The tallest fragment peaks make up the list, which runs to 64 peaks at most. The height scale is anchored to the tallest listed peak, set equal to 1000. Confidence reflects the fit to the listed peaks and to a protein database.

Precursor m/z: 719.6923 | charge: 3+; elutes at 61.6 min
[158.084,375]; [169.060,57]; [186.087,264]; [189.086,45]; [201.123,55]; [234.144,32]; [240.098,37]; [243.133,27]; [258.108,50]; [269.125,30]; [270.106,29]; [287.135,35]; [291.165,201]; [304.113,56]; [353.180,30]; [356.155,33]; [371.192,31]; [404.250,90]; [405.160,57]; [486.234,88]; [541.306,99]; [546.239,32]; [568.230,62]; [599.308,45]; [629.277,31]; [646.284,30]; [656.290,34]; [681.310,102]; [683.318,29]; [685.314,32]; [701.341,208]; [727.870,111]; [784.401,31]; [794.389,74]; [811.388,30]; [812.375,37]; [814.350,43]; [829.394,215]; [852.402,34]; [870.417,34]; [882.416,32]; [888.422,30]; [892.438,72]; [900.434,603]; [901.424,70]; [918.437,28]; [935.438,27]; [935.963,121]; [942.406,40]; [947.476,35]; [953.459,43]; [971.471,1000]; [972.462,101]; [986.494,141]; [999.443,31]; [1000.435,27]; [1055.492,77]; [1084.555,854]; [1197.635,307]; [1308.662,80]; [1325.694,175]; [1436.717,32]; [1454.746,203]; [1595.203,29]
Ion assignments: y2 +SK at 234.144; y3 +G at 291.165; y4 +I at 404.250; y5 +H at 541.306; y6 +C(cam) at 701.341; y7 +Q at 829.394; y8 +A at 900.434; y9 +A at 971.471; y9++ at 486.234; y10 +L at 1084.555; y11 +L at 1197.635; y12 +Q at 1325.694; y13 +E at 1454.746; y13++ at 727.870; y16++ +TDI at 892.438; y17++ +S at 935.963; y18++ +T at 986.494; b2 +NA at 186.087; b3 +T at 287.135; y6-H2O at 683.318; y7-H2O at 811.388; y7-NH3 at 812.375; y8-H2O at 882.416; y9-H2O at 953.459; y12-NH3 at 1308.662; y13-H2O at 1436.717; b2-NH3 at 169.060; b3-H2O at 269.125; b3-NH3 at 270.106; b4-H2O at 356.155; b7-H2O at 685.314; b8-H2O at 814.350; b9-H2O at 942.406; b10-H2O at 1055.492; internal-TS at 189.086; internal-EQ-H2O at 240.098; internal-IE at 243.133; internal-EQ at 258.108; internal-STD at 304.113; internal-IEQ-H2O at 353.180; internal-IEQ at 371.192; internal-TSTD at 405.160
Shortlist:
1. NATSTDIEQLLAAQC(cam)HIGSK - 99%
Formula: C89H149N27O33S
Error: +0.9 ppm
Share of listed intensity explained: 81%
Bonds covered: 15 of 19
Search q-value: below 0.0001
From protein: Small ribosomal subunit protein uS2 (RPS0, A0A8S8ZKC6)
Position in protein: 11-30
Neutral mass: 2156.055 Da
Residues the ladder does not order: N1-A2, T5-I7, S19-K20

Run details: Species of origin: Sordaria macrospora. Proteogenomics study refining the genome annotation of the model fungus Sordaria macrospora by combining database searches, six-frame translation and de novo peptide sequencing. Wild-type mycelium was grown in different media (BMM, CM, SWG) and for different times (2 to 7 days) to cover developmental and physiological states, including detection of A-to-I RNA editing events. Sample details: strain: R19027 (wild type); genotype: wild type; genome: PRJNA391581; material: mycelium; time: 7 days; medium: BMM liquid medium; method: trypsin digestion, pH 8. For digestion, trypsin was used.